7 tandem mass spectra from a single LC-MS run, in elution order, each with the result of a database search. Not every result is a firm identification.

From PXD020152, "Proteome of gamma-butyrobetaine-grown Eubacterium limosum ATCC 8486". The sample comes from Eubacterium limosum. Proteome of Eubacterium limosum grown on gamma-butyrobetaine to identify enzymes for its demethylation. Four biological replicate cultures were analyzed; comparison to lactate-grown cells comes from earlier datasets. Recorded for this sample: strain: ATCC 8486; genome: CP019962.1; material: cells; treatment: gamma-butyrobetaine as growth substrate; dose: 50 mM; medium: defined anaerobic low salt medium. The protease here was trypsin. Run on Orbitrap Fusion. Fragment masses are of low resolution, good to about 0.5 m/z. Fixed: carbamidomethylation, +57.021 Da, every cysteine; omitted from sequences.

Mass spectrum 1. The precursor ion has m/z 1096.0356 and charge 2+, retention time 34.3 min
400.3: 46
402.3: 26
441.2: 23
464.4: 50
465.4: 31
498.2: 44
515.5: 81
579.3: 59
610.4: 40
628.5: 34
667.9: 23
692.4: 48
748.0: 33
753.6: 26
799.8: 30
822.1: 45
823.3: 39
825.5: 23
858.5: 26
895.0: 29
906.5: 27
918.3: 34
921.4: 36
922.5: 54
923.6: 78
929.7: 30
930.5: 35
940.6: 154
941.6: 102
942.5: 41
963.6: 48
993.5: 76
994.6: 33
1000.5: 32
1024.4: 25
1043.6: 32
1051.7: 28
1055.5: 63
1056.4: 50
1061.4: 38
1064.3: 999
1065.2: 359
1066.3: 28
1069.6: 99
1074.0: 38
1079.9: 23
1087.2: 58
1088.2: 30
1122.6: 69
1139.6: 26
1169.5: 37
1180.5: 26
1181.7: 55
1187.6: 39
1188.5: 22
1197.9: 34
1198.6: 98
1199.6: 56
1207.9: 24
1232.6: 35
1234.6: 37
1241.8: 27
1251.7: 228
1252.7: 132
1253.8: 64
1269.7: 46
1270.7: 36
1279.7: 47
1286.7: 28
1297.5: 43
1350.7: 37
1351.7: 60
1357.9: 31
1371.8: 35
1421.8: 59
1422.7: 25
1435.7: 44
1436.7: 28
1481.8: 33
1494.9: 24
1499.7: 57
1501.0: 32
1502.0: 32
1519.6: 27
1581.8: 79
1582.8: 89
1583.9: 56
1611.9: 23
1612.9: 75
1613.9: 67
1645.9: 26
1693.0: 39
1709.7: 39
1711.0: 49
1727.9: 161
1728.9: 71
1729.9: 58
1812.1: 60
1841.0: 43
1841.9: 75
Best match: PGILTQCAVEEATELDLGM[Oxidation]K
Reliability: 0.99
Species: Eubacterium limosum
Ions assigned:
579.3,y5
610.4,b6
692.4,y6
923.6,b9-NH3
940.6,b9
941.6,b9 iso1
993.5,y9
994.6,y9 iso1
1051.7,b10-H2O
1069.6,b10
1122.6,y10
1181.7,b11-NH3
1198.6,b11
1199.6,b11 iso1
1234.6,y11-NH3
1251.7,y11
1269.7,b12
1270.7,b12 iso1
1350.7,y12
1421.8,y13
1422.7,y13 iso1
1481.8,b14-H2O
1581.8,y14
1582.8,y14 iso1
1612.9,b15
1613.9,b15 iso1
1727.9,b16
1728.9,b16 iso1
1841.0,b17

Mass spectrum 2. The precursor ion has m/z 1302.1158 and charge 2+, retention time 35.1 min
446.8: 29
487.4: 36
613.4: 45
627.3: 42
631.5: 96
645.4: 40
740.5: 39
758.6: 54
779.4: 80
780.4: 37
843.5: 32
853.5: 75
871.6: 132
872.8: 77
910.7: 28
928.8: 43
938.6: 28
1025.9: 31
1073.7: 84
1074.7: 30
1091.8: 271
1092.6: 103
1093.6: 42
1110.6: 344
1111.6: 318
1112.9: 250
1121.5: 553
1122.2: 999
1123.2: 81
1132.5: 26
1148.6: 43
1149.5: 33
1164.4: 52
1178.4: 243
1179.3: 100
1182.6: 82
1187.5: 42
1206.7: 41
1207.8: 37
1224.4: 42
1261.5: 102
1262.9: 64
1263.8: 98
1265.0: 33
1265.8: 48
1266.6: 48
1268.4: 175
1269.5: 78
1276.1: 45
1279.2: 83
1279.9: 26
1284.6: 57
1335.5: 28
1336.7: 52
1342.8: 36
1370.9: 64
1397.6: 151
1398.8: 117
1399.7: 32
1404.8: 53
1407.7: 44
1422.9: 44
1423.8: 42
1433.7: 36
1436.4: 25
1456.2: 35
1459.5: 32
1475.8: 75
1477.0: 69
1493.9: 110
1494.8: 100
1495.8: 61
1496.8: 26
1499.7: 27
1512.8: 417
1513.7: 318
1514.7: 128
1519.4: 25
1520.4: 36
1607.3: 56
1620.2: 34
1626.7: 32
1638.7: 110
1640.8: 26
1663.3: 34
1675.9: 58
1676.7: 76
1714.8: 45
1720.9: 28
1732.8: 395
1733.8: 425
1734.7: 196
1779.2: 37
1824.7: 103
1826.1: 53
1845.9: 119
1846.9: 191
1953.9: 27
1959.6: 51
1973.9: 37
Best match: TFLPEGLIGYN[Deamidated]ESAPAYEYNPEK
Reliability: 0.99
Species: Eubacterium limosum
Ions assigned:
487.4,y4
627.3,b6-H2O
645.4,b6
740.5,b7-H2O
758.6,b7
779.4,y6
780.4,y6 iso1
843.5,a8
853.5,b8-H2O
871.6,b8
910.7,b9-H2O
1073.7,b10-H2O
1074.7,b10-H2O iso1
1091.8,b10
1092.6,b10 iso1
1110.6,y9
1121.5,y20++
1178.4,y21++
1206.7,b11
1207.8,b11 iso1
1268.4,y11
1269.5,y11 iso1
1397.6,y12
1398.8,y12 iso1
1404.8,b13-H2O
1422.9,b13
1423.8,b13 iso1
1475.8,b14-H2O
1477.0,b14-H2O iso1
1493.9,b14
1494.8,b14 iso1
1512.8,y13
1513.7,y13 iso1
1675.9,y14
1714.8,y15-H2O
1732.8,y15
1733.8,y15 iso1
1824.7,b17
1845.9,y16
1953.9,b18

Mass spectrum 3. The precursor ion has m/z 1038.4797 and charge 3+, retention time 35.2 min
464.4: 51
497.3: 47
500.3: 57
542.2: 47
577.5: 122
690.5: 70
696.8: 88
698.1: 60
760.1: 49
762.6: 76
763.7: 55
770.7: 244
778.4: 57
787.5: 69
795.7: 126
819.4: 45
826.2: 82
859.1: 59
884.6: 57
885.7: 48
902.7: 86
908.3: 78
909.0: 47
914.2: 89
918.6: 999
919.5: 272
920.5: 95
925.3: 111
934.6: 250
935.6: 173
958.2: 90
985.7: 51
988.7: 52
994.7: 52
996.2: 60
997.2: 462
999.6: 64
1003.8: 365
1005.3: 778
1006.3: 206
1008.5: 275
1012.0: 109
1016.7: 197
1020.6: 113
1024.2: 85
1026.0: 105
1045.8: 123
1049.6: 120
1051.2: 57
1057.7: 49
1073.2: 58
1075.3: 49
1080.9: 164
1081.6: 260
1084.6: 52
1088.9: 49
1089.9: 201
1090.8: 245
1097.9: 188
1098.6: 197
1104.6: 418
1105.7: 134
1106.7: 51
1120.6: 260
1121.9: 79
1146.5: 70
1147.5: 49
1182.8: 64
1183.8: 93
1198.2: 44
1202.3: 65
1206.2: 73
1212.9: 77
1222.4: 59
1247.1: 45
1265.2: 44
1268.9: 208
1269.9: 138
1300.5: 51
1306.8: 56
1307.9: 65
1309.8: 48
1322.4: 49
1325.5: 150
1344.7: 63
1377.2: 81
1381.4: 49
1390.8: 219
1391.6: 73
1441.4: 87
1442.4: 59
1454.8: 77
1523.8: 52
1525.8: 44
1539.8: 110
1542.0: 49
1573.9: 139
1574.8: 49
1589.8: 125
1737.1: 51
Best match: GM[Oxidation]FNVAHYIAPEDQPDETYPMILMTGR selected as M+1
Reliability: 0.90
Also possible: GMFNVAHYIAPEDQPDETYPM[Oxidation]ILMTGR selected as M+1 - 0.10
Ions assigned (first sequence):
464.4,y4
577.5,y5
690.5,y6
762.6,y13++
795.7,b14++
918.6,y8
919.5,y8 iso1
997.2,y17++
1016.7,b18++
1049.6,b9
1081.6,y9
1097.9,b19++
1120.6,b10
1146.5,b20++
1182.8,y10
1268.9,b22++
1325.5,b23++
1390.8,b24++
1441.4,b25++
1454.8,y25++
1523.8,y13
1589.8,b14

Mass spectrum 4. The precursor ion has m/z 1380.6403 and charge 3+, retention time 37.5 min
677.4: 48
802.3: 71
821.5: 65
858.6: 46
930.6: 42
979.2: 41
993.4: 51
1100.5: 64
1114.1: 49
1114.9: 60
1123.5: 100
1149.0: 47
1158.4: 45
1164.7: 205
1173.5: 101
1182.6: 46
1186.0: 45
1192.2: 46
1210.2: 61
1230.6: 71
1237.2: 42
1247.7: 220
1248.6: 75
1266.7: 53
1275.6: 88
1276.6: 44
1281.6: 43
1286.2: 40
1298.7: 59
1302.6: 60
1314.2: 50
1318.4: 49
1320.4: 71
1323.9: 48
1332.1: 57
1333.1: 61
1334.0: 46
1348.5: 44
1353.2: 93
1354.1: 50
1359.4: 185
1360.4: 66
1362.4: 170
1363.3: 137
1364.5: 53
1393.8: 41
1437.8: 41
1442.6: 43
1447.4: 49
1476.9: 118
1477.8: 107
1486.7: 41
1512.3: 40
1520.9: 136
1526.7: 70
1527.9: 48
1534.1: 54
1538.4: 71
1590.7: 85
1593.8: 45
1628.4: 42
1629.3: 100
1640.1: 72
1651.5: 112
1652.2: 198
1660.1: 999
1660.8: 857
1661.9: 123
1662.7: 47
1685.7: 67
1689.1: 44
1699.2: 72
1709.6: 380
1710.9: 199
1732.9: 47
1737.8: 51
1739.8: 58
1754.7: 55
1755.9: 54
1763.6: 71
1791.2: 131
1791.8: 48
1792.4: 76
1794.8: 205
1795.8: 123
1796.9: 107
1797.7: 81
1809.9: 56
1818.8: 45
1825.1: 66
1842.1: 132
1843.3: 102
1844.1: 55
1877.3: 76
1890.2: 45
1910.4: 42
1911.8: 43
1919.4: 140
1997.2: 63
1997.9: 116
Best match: IGTNATYVPFEYRDENN[Deamidated]EMVGFDIDM[Oxidation]GNAIAEELGVK selected as M+1
Reliability: 0.55
Also possible: IGTNATYVPFEYRDEN[Deamidated]NEMVGFDIDM[Oxidation]GNAIAEELGVK selected as M+1 - 0.35
Species: Eubacterium limosum
Ions assigned (first sequence):
858.6,y8
1100.5,y11
1123.5,b19++
1192.2,y22++
1247.7,y12
1248.6,y12 iso1
1314.2,y24++
1362.4,y13
1363.3,y13 iso1
1538.4,y27++
1590.7,y15
1651.5,y29-H2O++
1660.1,y29++
1709.6,y30++
1737.8,y16
1791.2,y31++
1794.8,y17
1795.8,y17 iso1
1842.1,y32++
1877.3,y33++

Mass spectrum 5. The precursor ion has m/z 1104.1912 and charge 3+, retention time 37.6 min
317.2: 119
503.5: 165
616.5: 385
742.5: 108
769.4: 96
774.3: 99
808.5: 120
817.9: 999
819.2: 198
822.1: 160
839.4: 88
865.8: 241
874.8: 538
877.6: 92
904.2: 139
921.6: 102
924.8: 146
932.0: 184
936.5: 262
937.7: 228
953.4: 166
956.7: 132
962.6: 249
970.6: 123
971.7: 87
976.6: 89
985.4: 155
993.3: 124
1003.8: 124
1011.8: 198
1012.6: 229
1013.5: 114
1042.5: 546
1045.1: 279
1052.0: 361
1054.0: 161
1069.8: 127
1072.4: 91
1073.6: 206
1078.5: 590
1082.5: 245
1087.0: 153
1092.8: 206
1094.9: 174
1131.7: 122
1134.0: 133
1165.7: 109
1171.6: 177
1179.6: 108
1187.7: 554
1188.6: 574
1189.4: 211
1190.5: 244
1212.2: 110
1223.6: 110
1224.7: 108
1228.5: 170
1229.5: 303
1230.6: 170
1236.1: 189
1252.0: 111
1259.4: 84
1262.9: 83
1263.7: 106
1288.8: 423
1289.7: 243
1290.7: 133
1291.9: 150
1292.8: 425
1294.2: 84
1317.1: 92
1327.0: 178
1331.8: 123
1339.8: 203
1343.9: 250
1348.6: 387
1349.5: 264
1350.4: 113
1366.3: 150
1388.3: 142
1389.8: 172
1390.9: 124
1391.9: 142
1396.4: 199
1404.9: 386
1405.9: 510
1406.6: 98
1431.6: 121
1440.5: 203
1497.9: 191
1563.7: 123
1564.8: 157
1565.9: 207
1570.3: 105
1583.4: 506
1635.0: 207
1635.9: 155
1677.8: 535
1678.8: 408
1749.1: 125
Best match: DALEHLDAAYEN[Deamidated]GYNPFTTGCQLIIADGLK
Reliability: 0.45
Also possible: DALEHLDAAYENGYNPFTTGCQ[Deamidated]LIIADGLK - 0.35; DALEHLDAAYENGYN[Deamidated]PFTTGCQLIIADGLK - 0.15
Ions assigned (first sequence):
317.2,y3
503.5,y5
616.5,y6
817.9,y15++
839.4,b15++
874.8,y16++
936.5,b9
970.6,y9
971.7,y9 iso1
1042.5,y19++ or y28+++
1187.7,y11
1223.6,y22++
1228.5,b11
1259.4,y23++
1288.8,y12
1289.7,y12 iso1
1291.9,b23++
1348.6,b24++
1389.8,y13
1390.9,y13 iso1
1404.9,b25++
1440.5,b26++
1497.9,b27++
1563.7,b14
1677.8,b15
1678.8,b15 iso1

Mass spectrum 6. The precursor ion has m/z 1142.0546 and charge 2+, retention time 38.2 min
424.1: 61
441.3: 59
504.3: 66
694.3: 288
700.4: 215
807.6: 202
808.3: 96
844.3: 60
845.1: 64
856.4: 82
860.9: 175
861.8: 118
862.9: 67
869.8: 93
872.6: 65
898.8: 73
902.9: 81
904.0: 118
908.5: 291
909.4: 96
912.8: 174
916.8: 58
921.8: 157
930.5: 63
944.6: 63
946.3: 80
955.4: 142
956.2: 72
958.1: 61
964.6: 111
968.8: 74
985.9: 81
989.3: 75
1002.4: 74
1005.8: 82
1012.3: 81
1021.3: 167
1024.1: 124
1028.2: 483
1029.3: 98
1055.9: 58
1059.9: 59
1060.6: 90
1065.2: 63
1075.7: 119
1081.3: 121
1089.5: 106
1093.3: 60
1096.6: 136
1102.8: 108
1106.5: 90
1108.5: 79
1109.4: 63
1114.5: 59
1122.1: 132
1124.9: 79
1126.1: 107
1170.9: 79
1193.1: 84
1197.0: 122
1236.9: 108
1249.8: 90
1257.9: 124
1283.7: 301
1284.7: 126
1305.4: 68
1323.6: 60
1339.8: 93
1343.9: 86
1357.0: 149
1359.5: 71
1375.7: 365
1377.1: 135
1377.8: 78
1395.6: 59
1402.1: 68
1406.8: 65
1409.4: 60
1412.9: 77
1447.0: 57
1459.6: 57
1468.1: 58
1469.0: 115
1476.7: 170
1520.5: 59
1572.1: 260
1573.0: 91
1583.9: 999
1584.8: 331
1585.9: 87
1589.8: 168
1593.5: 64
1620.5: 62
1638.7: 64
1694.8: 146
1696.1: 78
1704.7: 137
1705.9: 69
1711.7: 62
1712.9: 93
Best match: DLTELQN[Deamidated]GQFDLTIDGDLFK
Reliability: 0.85
Also possible: DLTELQNGQ[Deamidated]FDLTIDGDLFK - 0.10
Ions assigned (first sequence):
441.3,b4-H2O
504.3,y4-H2O
694.3,y6
700.4,b6
807.6,y7
856.4,y15++
908.5,y8
909.4,y8 iso1
1028.2,y18++
1075.7,y19-H2O++
1283.7,y11
1284.7,y11 iso1
1375.7,b12
1476.7,b13
1583.9,y14
1584.8,y14 iso1
1589.8,b14
1694.8,y15-NH3
1704.7,b15

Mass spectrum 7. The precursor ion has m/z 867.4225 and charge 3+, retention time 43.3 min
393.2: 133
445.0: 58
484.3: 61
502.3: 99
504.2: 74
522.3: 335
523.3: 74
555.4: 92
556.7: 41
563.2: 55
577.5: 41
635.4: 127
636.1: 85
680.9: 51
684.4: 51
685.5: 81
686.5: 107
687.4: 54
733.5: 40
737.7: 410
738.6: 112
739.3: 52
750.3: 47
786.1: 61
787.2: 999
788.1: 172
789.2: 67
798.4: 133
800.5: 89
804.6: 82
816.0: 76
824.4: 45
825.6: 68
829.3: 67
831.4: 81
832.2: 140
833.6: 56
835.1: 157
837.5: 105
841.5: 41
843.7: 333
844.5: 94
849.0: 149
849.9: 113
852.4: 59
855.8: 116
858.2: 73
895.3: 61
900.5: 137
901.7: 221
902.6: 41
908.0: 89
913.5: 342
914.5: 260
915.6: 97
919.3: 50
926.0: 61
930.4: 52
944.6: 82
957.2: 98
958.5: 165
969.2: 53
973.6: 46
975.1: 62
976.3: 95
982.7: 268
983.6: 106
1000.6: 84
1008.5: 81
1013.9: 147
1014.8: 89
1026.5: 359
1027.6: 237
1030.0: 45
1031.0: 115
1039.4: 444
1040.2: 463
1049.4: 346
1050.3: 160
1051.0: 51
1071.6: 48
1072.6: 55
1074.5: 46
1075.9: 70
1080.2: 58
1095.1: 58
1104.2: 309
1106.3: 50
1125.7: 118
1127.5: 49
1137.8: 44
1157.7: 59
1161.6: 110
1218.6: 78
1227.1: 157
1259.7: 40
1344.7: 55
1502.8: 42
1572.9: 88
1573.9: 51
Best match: DGDTIALNSGSTVELVLDYLEDMK selected as M+2
Reliability: 0.55
Also possible: DGDTIALN[Deamidated]SGSTVELVLDYLEDMK selected as M+1 - 0.40
Species: Eubacterium limosum
Ions assigned (first sequence):
393.2,y3
484.3,b5-H2O
502.3,b5
504.2,y4-H2O
522.3,y4
523.3,y4 iso1
563.2,y9++
635.4,y5
680.9,b14++
684.4,y11++
737.7,b15++
787.2,b16++
798.4,y6
800.5,b8
843.7,b17++
895.3,y7-H2O
913.5,y7
957.2,y17++
982.7,b19++
1008.5,y8-H2O
1013.9,y18++
1026.5,y8
1027.6,y8 iso1
1030.0,b20-H2O++
1039.4,b20++
1040.2,y19-H2O++
1049.4,y19++
1572.9,b16
1573.9,b16 iso1